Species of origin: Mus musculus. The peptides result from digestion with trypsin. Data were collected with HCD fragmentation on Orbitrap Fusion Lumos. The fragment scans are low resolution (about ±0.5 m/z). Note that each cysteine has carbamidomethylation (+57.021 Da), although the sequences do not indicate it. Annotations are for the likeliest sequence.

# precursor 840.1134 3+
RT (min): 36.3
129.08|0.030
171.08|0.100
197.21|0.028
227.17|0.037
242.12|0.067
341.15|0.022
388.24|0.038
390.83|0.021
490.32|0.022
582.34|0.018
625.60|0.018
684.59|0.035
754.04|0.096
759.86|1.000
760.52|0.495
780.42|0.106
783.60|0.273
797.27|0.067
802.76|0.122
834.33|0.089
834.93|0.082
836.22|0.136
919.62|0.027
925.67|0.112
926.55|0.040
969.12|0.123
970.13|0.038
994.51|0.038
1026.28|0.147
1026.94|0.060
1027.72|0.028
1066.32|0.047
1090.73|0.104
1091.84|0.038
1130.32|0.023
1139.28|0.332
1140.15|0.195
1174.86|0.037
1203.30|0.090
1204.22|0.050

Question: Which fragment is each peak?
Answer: 388.24 y4, 780.42 y8, 390.83 y8++, 925.67 y18++, 969.12 y19++, 1026.28 y20++, 684.59 y20+++, 1090.73 y21++, 1139.28 y22++, 759.86 y22+++, 1174.86 y23++, 783.60 y23+++, 1203.30 y24++, 802.76 y24+++, 171.08 b2, 242.12 b3, 582.34 b6, 1066.32 b21++, 129.08 y1-H2O, 754.04 y22-H2O+++ or y22-NH3+++, 834.33 prec-H2O+++

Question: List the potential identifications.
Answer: LGAPENSGISTLERGQKPPPTPSGK (almost certain)

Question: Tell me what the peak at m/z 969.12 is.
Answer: m/z 969.12 is due to y19++, that is, the last 19 residues (SGISTLERGQKPPPTPSGK), charge 2+.

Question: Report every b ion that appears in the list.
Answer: b2, b3, b6 and b21.

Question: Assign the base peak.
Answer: It is y22+++ at m/z 759.86: the last 22 residues (PENSGISTLERGQKPPPTPSGK), charge 3+.

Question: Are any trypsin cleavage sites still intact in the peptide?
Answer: The missed-cleavage count is 1, with no cut after R14.